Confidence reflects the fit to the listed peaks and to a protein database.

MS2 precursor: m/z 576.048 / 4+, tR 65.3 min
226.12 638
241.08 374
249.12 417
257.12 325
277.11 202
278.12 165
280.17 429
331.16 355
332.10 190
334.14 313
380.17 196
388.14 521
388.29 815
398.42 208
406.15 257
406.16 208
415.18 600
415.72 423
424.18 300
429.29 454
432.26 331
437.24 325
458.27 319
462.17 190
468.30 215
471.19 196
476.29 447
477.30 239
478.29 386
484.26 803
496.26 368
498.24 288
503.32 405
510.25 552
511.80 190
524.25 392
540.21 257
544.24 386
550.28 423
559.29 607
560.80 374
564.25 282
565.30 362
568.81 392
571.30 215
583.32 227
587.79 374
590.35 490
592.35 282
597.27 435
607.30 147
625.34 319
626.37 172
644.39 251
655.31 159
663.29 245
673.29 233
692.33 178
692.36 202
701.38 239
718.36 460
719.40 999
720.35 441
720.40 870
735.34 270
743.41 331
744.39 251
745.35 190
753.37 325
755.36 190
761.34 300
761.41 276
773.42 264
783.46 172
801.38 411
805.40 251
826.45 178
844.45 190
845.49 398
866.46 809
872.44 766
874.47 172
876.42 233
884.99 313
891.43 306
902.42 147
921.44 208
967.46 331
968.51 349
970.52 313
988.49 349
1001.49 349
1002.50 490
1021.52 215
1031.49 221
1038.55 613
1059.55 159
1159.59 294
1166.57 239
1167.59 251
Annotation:
ion	m/z
a2	249.12
b2	277.11
int. EEE	388.14
y3	388.29
b3	406.16
int. EEGV	415.18
int. KVTF	476.29
y8++	484.26
y4	503.32
b9++	510.25
y10-H2O++	559.29
y5	590.35
b6-H2O	673.29
y12++	692.36
y6-H2O	701.38
b13++	718.36
y6	719.40
b7-H2O	801.38
y7	866.46
b16-NH3++	891.43
b9-H2O	1001.49
b9-NH3	1002.50
y9-NH3	1021.52
y9	1038.55
b10	1166.57
Candidate sequences:
* FEEEGVKVTFPATFESDKIK: 99%
PTMs: none
Molecular formula: C106H161N23O34
Monoisotopic mass: 2300.1576 Da
Matched intensity: 34%
Bonds covered: 12 of 19
Protein: Cytochrome C oxidase Cbb3 (Fjoh_2540, A5FGU4)
Position in protein: 70-89
Protein's organism: Flavobacterium johnsoniae
Order not shown by the fragments: F1-E2, E4-V8, K18-K20

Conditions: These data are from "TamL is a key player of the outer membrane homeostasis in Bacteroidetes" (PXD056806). Species sampled: Flavobacterium johnsoniae. Experimental condition: medium: CYE medium. Enzyme: trypsin. Instrument of acquisition: timsTOF Pro.